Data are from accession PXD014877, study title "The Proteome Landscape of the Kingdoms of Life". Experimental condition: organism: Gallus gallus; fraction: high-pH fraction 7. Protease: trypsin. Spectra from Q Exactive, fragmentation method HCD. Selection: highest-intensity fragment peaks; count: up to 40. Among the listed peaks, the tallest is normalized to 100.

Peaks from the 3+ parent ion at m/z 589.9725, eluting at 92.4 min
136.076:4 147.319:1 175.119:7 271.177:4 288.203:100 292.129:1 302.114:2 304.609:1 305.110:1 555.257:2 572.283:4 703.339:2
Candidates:
1. LGM[Oxidation]DISATNAVHIANPK (prob. 60%)
What each peak is: no assignments